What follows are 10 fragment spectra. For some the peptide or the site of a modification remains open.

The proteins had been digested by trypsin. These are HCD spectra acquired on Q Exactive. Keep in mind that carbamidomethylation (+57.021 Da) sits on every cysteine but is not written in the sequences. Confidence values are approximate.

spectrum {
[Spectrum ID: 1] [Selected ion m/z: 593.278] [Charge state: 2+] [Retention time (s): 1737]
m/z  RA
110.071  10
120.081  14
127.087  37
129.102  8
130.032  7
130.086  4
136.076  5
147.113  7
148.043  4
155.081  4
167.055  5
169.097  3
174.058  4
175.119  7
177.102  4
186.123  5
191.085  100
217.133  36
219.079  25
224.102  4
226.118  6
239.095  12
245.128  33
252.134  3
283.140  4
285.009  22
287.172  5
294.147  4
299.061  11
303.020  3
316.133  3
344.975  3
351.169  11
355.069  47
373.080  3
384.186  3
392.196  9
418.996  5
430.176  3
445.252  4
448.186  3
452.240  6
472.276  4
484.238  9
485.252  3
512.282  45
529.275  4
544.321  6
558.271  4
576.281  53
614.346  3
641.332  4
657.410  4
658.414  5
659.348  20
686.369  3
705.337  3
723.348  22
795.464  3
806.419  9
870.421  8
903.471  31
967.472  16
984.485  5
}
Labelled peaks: no assignments
Sequence: unidentified

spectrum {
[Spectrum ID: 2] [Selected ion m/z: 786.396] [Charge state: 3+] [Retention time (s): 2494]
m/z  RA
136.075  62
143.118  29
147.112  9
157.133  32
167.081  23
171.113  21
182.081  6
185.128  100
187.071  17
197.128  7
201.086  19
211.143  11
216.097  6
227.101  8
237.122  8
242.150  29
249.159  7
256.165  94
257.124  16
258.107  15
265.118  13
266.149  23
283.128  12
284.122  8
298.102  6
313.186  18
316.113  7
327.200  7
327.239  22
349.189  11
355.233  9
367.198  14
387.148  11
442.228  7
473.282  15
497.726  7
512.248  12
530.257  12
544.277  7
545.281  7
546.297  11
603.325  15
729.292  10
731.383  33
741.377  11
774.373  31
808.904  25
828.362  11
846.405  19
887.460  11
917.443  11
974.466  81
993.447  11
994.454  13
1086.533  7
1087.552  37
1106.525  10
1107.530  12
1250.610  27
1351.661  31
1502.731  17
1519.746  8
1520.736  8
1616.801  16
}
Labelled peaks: {"136.08": "Y immonium", "774.37": "y7+", "846.41": "y15-H2O++", "473.28": "y4+", "994.45": "b9+ 13C", "1107.53": "b10+ 13C", "993.45": "b9+", "887.46": "y8+", "1106.53": "b10+", "545.28": "b5+"}
Sequence: RGPAYTEM(+15.99)ALYAQLGEDGQLR as its M+2 isotope
Confidence in the match: tentative
Competing matches: RGPAYTEM(+15.99)ALYAQ(+0.98)LGEDGQLR as its M+1 isotope (speculative)
A deamidated peptide is hard to tell from a heavier isotope of the unmodified one.

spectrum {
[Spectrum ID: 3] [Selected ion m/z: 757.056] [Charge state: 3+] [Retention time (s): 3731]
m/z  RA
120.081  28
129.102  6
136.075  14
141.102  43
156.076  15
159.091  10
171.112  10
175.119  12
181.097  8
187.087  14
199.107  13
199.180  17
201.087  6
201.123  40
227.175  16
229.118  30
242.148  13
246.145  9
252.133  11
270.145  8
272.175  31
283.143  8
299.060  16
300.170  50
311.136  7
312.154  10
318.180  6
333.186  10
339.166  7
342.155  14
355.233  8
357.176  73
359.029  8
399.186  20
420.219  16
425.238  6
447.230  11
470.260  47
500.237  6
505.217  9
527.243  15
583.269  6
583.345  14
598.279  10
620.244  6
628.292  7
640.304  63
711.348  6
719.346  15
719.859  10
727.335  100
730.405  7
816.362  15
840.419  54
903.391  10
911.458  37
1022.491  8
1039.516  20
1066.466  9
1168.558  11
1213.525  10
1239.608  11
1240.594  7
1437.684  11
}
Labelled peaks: {"727.34": "y7+", "640.30": "y6+", "840.42": "y8+", "911.46": "y9+", "120.08": "F immonium", "1039.52": "y10+", "399.19": "PTAE internal", "420.22": "y4+", "719.35": "y14++", "527.24": "PTAEQ internal", "136.08": "Y immonium", "175.12": "y1+", "1168.56": "y11+", "1437.68": "y14+", "447.23": "y9-H2O++", "252.13": "PTA-H2O internal", "598.28": "PTAEQA internal", "333.19": "y3+", "270.15": "PTA internal", "1022.49": "y10-NH3+", "283.14": "y5-H2O++"}
Sequence: ELQPLFTPTAEQALSGYSGTR as its M+3 isotope
Confidence in the match: firm
Chemical formula: C100H156N26O34; Matched intensity: 42%

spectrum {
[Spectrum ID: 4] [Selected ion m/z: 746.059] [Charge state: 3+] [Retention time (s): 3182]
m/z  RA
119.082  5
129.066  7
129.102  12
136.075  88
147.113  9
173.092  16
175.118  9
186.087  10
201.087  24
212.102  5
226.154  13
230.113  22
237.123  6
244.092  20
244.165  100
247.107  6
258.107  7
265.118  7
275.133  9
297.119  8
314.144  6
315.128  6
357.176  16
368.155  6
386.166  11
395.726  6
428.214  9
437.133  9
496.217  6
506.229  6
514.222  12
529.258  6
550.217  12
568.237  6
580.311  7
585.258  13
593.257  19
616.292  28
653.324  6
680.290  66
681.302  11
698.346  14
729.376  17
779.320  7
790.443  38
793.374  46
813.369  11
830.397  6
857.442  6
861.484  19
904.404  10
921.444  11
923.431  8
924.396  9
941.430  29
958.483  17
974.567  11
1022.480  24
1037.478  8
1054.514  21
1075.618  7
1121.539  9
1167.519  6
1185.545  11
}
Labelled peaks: {"136.08": "Y immonium", "790.44": "y6+", "230.11": "a3+", "861.48": "y7+", "386.17": "b4+", "974.57": "y8+", "175.12": "y1+", "297.12": "GEQ-H2O internal", "129.07": "b2+", "258.11": "b3+", "580.31": "y4+", "1075.62": "y9+", "653.32": "b7-CH4SO+", "395.73": "y6++", "315.13": "GEQ internal", "368.16": "b4-H2O+"}
Sequence: AGEQAM(+15.99)LVTNQTLAPLYLER as its M+2 isotope
Confidence in the match: good
Chemical formula: C97H160N26O32S; Matched intensity: 26%

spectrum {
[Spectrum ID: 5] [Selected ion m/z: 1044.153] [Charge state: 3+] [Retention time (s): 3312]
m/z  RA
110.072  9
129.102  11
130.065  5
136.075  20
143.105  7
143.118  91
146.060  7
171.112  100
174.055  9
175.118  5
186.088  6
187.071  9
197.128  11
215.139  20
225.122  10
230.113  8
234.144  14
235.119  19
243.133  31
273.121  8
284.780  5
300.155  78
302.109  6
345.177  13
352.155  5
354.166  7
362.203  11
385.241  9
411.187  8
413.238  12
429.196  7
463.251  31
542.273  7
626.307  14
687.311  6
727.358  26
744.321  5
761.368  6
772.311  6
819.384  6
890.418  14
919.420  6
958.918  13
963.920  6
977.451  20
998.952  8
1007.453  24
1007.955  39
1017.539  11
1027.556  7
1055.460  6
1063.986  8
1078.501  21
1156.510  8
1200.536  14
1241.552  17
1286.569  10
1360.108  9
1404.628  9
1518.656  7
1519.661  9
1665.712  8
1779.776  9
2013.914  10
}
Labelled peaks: {"171.11": "b2+", "143.12": "a2+", "300.16": "b3+", "1007.96": "y16++", "243.13": "LE internal", "215.14": "LE-CO internal", "136.08": "Y immonium", "235.12": "PH internal", "234.14": "y2+", "1200.54": "b20++", "345.18": "y3-H2O+", "413.24": "b4+", "129.10": "y1-H2O+", "225.12": "LE-H2O internal", "385.24": "a4+", "110.07": "H immonium", "1519.66": "y12+", "273.12": "SGQ internal", "998.95": "y16-H2O++", "542.27": "b5+", "186.09": "GQ internal"}
Sequence: GLELEWSGQLPHNFNYYTSYTYTESK as its M+3 isotope
Confidence in the match: good
Chemical formula: C144H199N33O46; Matched intensity: 55%

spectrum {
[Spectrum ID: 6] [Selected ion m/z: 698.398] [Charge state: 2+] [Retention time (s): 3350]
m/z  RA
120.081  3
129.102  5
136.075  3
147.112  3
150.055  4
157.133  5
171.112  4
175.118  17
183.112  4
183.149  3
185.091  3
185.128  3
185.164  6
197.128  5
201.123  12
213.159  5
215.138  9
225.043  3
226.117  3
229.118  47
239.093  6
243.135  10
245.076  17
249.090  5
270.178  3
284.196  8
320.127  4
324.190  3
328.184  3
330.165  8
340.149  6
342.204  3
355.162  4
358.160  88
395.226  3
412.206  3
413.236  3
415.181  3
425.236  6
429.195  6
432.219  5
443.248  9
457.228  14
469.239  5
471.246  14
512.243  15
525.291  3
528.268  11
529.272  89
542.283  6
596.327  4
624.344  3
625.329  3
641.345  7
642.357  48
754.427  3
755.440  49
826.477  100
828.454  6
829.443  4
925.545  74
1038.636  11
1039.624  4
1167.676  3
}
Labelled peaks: {"826.48": "y8+", "529.27": "y5+", "358.16": "b3+", "925.55": "y9+", "755.44": "y7+", "642.36": "y6+", "229.12": "b2+", "245.08": "DE internal", "175.12": "y1+", "512.24": "y5-NH3+", "457.23": "DEIV internal", "471.25": "b4+", "201.12": "a2+", "1038.64": "y10+", "243.14": "EI internal", "443.25": "a4+", "215.14": "EI-CO internal", "330.17": "a3+", "284.20": "IVA internal", "641.35": "b6+", "340.15": "b3-H2O+", "185.16": "IV-CO internal", "157.13": "AL-CO internal", "213.16": "IV internal", "432.22": "y4+", "171.11": "VA internal", "355.16": "PGAE internal", "625.33": "y6-NH3+", "413.24": "EIVA internal", "185.13": "AL internal", "754.43": "b7+", "1167.68": "y11+", "342.20": "EIV internal", "624.34": "y6-H2O+", "226.12": "PGA internal", "324.19": "EIV-H2O internal"}
Sequence: LDEIVALLPGAER
Confidence in the match: good
Chemical formula: C62H106N16O20; Matched intensity: 86%

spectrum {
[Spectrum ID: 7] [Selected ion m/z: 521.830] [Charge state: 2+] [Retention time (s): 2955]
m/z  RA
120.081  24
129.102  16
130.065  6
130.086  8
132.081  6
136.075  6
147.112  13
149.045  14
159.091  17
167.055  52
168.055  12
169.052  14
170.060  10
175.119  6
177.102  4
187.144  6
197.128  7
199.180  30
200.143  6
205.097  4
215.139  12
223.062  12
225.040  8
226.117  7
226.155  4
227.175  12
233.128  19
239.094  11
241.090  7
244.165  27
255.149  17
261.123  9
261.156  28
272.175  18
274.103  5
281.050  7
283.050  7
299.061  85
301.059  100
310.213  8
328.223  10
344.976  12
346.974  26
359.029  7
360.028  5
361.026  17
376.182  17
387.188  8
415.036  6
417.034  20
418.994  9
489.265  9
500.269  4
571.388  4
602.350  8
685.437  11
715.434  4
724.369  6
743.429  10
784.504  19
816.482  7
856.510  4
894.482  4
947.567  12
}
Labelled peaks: {"199.18": "a2+", "261.16": "y2+", "376.18": "y3+", "129.10": "y1-H2O+", "147.11": "y1+", "227.18": "b2+", "328.22": "b3+", "489.27": "y4+", "310.21": "b3-H2O+", "602.35": "y5+", "130.09": "y1-NH3+", "816.48": "y7+", "715.43": "y6+"}
Sequence: ILTLLLN(+0.98)NK
Confidence in the match: good
Chemical formula: C48H87N11O14; Matched intensity: 19%

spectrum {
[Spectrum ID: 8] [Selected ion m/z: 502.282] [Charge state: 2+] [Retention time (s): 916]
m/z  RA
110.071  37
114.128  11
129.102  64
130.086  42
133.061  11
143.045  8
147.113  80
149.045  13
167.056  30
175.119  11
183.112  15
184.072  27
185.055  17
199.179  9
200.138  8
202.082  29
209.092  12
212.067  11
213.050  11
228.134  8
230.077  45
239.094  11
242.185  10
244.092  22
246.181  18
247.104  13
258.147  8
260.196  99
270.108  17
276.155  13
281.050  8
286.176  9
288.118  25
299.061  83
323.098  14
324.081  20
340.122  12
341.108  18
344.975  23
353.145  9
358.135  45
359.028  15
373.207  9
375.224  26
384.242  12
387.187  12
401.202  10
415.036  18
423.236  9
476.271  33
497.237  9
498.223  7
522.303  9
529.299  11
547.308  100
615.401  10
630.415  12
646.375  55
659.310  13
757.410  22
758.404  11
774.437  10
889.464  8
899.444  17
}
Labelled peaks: {"547.31": "y5+", "147.11": "y1+", "129.10": "y1-H2O+", "646.38": "y6+", "130.09": "y1-NH3+", "476.27": "y4+", "375.22": "y3+", "276.16": "y2+", "529.30": "y5-H2O+", "401.20": "ATVE internal", "258.15": "y2-H2O+"}
Sequence: TAPSVATVEK as its M+1 isotope
Confidence in the match: good
Chemical formula: C43H75N11O16; Matched intensity: 31%

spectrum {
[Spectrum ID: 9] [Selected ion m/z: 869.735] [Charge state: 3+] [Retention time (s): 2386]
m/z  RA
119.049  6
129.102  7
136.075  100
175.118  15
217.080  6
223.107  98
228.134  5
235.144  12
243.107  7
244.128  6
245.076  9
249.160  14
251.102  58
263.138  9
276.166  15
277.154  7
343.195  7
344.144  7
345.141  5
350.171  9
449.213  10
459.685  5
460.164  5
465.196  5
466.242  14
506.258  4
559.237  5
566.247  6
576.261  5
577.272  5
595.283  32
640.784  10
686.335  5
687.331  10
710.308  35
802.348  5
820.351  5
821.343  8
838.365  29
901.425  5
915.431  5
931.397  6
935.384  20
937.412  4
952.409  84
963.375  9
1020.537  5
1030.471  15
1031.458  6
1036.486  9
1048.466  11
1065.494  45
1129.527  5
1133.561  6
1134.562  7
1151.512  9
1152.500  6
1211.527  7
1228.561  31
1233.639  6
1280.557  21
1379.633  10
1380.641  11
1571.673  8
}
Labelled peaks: {"136.08": "Y immonium", "223.11": "a2+", "952.41": "y7+", "251.10": "b2+", "1065.49": "y8+", "710.31": "y5+", "595.28": "y4+", "1228.56": "y9+", "838.37": "y6+", "1280.56": "b11+", "935.38": "y7-NH3+", "175.12": "y1+", "276.17": "y2+", "466.24": "y3+", "249.16": "YL-CO internal", "235.14": "YV-CO internal", "1380.64": "b12+ 13C", "1048.47": "y8-NH3+", "640.78": "b11++", "449.21": "y3-NH3+", "1379.63": "b12+", "350.17": "b3+", "1036.49": "b9+", "1151.51": "b10+", "245.08": "DE internal", "263.14": "YV internal", "821.34": "y6-NH3+", "1571.67": "y12+", "1211.53": "y9-NH3+", "343.20": "DKV internal", "277.15": "YL internal", "243.11": "NQ internal", "344.14": "VDE internal", "244.13": "DK internal", "566.25": "b5+", "217.08": "DT internal", "460.16": "DTQD internal", "465.20": "b4+", "820.35": "y6-H2O+", "576.26": "b10++", "1129.53": "y18++", "345.14": "DTQ internal", "577.27": "y4-H2O+", "228.13": "LN internal", "937.41": "b8+"}
Sequence: SYVDTQDKVDEVYLNQDEW(+3.99)TR
Confidence in the match: good
Chemical formula: C112H167N29O43; Matched intensity: 87%

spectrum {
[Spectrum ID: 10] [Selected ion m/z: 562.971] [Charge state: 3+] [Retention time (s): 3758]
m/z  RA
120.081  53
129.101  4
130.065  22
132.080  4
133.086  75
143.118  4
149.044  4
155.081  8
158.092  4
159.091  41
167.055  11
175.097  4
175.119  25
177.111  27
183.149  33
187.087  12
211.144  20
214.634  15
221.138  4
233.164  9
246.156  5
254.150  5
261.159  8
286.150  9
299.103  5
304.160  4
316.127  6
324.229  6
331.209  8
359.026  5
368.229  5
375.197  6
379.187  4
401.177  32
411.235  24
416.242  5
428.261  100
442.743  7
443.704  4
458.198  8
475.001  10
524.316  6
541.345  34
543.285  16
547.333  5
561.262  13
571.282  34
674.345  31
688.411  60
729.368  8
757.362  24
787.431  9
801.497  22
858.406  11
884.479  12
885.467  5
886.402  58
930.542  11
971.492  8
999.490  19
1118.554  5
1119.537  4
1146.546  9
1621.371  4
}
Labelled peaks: {"428.26": "y4+", "688.41": "y6+", "886.40": "b7+", "120.08": "F immonium", "159.09": "W immonium", "541.35": "y5+", "571.28": "b5+", "183.15": "LP-CO internal", "401.18": "b3+", "175.12": "y1+", "757.36": "b6+", "411.24": "y4-NH3+", "801.50": "y7+", "211.14": "LP internal", "999.49": "b8+", "543.29": "a5+", "214.63": "y4++", "930.54": "y8+", "858.41": "a7+", "233.16": "LF-CO internal", "1146.55": "b9+", "286.15": "b2+", "729.37": "a6+", "971.49": "a8+", "331.21": "y3+", "458.20": "b4+", "261.16": "LF internal", "155.08": "PG internal", "316.13": "WE internal", "524.32": "y5-NH3+", "1118.55": "a9+", "254.15": "PGV internal", "379.19": "b6++", "158.09": "y1-NH3+", "443.70": "b7++"}
Sequence: REN(+0.98)GIWELFLPGVR
Confidence in the match: firm
Chemical formula: C78H119N21O21; Matched intensity: 71%